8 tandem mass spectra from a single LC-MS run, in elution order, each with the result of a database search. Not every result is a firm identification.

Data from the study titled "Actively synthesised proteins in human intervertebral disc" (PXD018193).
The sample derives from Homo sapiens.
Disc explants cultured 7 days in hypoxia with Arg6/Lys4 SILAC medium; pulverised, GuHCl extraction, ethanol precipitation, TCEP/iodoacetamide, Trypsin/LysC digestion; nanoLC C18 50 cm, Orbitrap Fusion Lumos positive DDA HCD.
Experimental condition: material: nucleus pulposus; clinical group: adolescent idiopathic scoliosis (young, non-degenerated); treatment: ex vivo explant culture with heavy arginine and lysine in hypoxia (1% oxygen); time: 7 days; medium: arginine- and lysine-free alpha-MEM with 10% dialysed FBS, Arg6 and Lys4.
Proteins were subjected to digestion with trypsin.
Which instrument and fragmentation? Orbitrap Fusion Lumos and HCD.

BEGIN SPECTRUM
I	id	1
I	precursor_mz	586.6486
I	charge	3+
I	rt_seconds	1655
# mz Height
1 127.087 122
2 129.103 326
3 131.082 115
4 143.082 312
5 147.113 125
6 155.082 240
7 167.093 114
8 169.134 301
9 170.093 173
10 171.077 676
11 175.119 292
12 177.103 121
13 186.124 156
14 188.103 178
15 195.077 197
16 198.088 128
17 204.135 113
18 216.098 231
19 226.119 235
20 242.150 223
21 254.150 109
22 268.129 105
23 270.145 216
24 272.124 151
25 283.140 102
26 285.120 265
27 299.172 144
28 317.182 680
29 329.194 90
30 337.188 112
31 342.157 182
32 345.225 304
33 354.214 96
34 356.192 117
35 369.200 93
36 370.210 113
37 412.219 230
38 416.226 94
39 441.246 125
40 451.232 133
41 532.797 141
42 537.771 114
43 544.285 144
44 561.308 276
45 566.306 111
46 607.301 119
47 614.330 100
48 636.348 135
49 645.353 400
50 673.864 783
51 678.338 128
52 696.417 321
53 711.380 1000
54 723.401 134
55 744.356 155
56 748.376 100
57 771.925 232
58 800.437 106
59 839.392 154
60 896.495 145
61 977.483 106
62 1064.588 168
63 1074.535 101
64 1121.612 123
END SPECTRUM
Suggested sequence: [+57.0215]-TGPVGPAGPAGKPGPDGLR [0.80]; something else [0.20]
Fragment ions: internal GP-CO 127.09; a1 131.08; internal GP 155.08; y1 175.12; internal GK 186.12; a2 188.10; b2-H2O 198.09; b2 216.10; internal GPA 226.12; internal GPV 254.15; internal GPAG 283.14; y3 345.23; internal PAGK 354.21; y7 2+ 356.19; b4 412.22; b5-H2O 451.23; y11 2+ 532.80; y12 2+ 561.31; y6 614.33; y14-H2O 2+ 636.35; y14 2+ 645.35; y15 2+ 673.86; y7 711.38; y16 2+ 723.40; y17 2+ 771.93; y18 2+ 800.44; y9 896.50; y11 1064.59; y12 1121.61

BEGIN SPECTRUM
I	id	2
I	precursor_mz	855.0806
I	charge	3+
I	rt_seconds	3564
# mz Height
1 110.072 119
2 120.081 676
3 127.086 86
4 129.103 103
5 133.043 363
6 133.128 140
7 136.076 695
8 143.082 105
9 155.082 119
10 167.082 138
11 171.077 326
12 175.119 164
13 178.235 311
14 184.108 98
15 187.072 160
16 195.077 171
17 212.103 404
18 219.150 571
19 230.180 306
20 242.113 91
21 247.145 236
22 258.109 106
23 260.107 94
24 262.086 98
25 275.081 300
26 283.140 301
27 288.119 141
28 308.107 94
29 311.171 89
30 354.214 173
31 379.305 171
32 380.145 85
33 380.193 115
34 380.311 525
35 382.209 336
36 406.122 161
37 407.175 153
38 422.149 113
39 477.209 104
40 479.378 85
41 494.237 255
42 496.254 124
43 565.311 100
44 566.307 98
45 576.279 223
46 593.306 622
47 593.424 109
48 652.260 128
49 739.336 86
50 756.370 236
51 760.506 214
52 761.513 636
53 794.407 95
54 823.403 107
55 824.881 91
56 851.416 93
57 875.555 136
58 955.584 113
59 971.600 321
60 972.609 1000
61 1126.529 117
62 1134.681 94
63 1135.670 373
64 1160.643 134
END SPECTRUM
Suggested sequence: VFC[+57.0215]NMETGETC[+57.0215]VYPNPANVPK[+4.0251]K[+4.0251] [0.90]
Fragment ions: imm(F) 120.08; imm(C(cam)) 133.04; y1-H2O 133.13; imm(Y) 136.08; a2 219.15; b2 247.15; internal NPA 283.14; internal ETG 288.12; internal NVP 311.17; internal PNPA 380.19; y3 380.31; internal PANV 382.21; internal C[+57.0215]NM 406.12; b3 407.18; internal FC[+57.0215]N 422.15; y4 479.38; internal PNPAN 494.24; internal PNPANV 593.31; y5 593.42; b5 652.26; y7 761.51; y8 875.56; y9-NH3 955.58; y9 972.61; y10 1135.67

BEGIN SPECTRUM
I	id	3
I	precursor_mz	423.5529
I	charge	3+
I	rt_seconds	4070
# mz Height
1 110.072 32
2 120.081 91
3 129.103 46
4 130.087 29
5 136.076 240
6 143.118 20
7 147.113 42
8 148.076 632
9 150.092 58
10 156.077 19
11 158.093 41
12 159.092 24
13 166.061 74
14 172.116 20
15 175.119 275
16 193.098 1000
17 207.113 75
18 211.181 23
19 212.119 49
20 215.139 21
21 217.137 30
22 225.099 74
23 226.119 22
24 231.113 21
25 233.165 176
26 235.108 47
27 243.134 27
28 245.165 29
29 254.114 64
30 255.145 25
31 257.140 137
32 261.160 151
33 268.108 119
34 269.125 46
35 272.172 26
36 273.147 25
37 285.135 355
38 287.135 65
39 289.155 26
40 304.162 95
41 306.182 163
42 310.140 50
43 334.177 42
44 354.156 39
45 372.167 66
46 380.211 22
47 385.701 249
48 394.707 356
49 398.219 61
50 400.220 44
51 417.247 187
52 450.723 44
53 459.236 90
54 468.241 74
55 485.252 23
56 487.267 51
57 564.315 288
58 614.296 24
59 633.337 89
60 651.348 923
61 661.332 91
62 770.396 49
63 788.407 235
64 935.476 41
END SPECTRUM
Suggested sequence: [+57.0215]-YIFHSFIER [0.70]; something else [0.30]
Fragment ions: imm(H) 110.07; imm(F) 120.08; imm(Y) 136.08; y1-NH3 158.09; y1 175.12; a1 193.10; internal SF-CO 207.11; internal IE-CO 215.14; internal HS 225.10; internal IF-CO 233.17; internal SF 235.11; internal IE 243.13; internal FH-CO 257.14; internal IF 261.16; internal FH 285.14; y2-NH3 287.14; y2 304.16; a2 306.18; b2 334.18; internal FHS-H2O 354.16; internal FHS 372.17; y6-H2O 2+ 385.70; y6 2+ 394.71; internal IFH 398.22; y3-NH3 400.22; y3 417.25; y7-H2O 2+ 459.24; y7 2+ 468.24; internal IFHS 485.25; y4 564.32; y5-H2O 633.34; y5 651.35; y6-H2O 770.40; y6 788.41; y7 935.48

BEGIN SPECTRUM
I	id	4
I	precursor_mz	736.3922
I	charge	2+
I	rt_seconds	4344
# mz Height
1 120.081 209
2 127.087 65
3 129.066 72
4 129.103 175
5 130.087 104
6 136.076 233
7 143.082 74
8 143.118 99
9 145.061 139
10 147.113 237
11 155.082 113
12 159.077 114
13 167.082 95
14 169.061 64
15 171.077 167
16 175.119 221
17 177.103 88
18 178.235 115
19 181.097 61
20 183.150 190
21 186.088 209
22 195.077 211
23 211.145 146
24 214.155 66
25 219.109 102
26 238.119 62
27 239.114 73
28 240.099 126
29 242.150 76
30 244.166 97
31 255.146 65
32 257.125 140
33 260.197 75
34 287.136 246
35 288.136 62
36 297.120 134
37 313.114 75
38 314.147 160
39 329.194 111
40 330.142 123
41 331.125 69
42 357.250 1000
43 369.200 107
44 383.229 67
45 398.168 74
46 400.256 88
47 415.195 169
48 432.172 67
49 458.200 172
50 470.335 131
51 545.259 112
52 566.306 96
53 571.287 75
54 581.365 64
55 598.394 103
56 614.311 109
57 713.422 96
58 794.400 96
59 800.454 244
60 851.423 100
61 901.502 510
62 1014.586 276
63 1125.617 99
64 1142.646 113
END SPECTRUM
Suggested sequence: [+43.0058]-TGQQLTSDQLPIK [0.85]; something else [0.15]
Fragment ions: y1-H2O 129.10; y1-NH3 130.09; b1 145.06; y1 147.11; internal LP-CO 183.15; internal GQ 186.09; internal LP 211.15; internal QL-CO 214.16; internal QL 242.15; internal QQ 257.13; y2 260.20; b3-NH3 313.11; internal GQQ 314.15; b3 330.14; internal SDQ 331.13; y3 357.25; internal TSDQ 432.17; b4 458.20; y4 470.34; b5 571.29; y5-NH3 581.37; y5 598.39; y6 713.42; y7 800.45; y8 901.50; y9 1014.59; y10-NH3 1125.62; y10 1142.65

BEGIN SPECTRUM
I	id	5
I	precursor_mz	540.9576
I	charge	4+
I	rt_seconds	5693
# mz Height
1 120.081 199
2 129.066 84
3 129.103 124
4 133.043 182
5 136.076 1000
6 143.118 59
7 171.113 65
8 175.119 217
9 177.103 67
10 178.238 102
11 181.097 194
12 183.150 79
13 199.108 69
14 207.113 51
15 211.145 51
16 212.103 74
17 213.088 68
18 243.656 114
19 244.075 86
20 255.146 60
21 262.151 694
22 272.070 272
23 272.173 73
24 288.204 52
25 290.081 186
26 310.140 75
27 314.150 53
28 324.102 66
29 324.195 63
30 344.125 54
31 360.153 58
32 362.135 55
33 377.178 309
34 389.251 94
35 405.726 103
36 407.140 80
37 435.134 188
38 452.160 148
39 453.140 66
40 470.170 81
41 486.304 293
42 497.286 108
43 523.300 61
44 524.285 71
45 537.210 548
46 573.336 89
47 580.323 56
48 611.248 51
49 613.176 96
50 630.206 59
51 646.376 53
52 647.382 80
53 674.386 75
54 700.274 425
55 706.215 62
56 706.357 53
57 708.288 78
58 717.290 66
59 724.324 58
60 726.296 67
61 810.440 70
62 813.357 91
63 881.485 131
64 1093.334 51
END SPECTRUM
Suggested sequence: EC[+57.0215]YC[+57.0215]PPDFPSALYC[+57.0215]DSR plus an aluminium ion in place of three protons (+23.958 Da), site not determined [0.90]
Fragment ions: imm(F) 120.08; imm(C(cam)) 133.04; imm(Y) 136.08; y1 175.12; y2 262.15; b2-H2O 272.07; b2 290.08; internal C[+57.0215]Y 324.10; y3-NH3 360.15; y3 377.18; b3-H2O 435.13; b3 453.14; y4 537.21; b4 613.18; y5 700.27; y12-H2O 2+ 717.29; y12 2+ 726.30; y6 813.36; b8 1093.33

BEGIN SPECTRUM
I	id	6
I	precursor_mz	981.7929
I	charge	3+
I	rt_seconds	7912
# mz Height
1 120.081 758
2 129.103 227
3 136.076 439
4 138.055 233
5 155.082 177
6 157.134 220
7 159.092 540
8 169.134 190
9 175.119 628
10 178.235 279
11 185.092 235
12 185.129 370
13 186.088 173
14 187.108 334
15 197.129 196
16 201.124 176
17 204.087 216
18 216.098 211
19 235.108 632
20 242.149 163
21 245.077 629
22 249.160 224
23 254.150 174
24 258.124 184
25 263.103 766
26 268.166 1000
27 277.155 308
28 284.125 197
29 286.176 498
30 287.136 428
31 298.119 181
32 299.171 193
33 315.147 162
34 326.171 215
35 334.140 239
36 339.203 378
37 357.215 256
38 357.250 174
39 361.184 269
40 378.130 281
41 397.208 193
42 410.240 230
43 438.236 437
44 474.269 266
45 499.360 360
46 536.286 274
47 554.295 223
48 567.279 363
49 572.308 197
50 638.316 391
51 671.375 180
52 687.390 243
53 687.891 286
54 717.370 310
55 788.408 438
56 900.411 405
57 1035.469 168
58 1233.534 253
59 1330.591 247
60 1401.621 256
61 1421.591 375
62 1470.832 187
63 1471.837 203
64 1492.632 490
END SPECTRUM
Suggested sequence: not identified

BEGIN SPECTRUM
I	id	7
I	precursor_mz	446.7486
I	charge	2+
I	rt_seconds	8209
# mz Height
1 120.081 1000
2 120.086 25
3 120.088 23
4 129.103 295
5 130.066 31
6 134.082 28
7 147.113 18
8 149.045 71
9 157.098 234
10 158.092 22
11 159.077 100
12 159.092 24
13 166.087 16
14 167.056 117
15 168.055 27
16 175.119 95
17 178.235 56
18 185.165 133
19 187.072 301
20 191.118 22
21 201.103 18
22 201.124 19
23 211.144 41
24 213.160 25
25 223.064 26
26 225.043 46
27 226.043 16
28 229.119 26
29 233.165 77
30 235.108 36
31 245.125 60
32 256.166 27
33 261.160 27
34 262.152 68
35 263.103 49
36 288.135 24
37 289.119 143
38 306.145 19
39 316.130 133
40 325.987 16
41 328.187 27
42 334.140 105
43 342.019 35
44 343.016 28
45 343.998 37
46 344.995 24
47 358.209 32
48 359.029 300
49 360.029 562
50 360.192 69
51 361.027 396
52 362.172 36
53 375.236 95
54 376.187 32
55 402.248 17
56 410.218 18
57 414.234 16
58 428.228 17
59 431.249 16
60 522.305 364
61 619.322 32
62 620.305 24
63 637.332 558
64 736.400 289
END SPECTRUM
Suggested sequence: [+43.0058]-LVDFLSR [0.85]; something else [0.15]
Fragment ions: imm(F) 120.08; a1 129.10; b1 157.10; y1-NH3 158.09; y1 175.12; internal LS 201.12; internal FL-CO 233.17; internal DF-CO 235.11; y2-NH3 245.13; b2 256.17; internal FL 261.16; y2 262.15; internal DF 263.10; y3-NH3 358.21; y6-NH3 2+ 360.19; internal VDF 362.17; y3 375.24; internal DFL 376.19; y4 522.31; y5-H2O 619.32; y5-NH3 620.31; y5 637.33; y6 736.40

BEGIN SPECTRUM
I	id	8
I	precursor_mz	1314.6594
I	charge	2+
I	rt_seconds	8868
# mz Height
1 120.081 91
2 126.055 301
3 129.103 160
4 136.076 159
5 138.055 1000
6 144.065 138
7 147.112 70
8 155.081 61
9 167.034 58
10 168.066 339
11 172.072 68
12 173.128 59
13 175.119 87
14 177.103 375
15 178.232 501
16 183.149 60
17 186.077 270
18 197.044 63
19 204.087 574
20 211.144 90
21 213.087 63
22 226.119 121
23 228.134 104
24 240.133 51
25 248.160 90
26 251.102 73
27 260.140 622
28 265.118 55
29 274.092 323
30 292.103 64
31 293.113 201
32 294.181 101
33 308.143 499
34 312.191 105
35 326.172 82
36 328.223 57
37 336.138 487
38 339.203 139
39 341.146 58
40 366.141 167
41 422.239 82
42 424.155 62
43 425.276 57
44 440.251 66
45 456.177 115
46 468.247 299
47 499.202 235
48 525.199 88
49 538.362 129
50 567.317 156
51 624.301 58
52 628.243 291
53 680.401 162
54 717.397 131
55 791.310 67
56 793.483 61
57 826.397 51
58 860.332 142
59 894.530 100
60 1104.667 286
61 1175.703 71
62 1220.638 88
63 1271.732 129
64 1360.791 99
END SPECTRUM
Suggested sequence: [+57.0215]-FMYEYSINYGQAPLTLLVGYTK [0.75]; something else [0.25]
Fragment ions: imm(F) 120.08; y1-H2O 129.10; imm(Y) 136.08; y1 147.11; a1 177.10; y2 248.16; internal PLT-H2O 294.18; a2 308.14; internal PLT 312.19; internal LTL 328.22; b2 336.14; internal MYE 424.16; internal PLTL 425.28; internal YEY 456.18; y4 468.25; b3 499.20; internal PLTLL 538.36; y5 567.32; b4 628.24; y6 680.40; b5 791.31; y7 793.48; b6-H2O 860.33; y8 894.53; y10 1104.67; y11 1175.70; y13 1360.79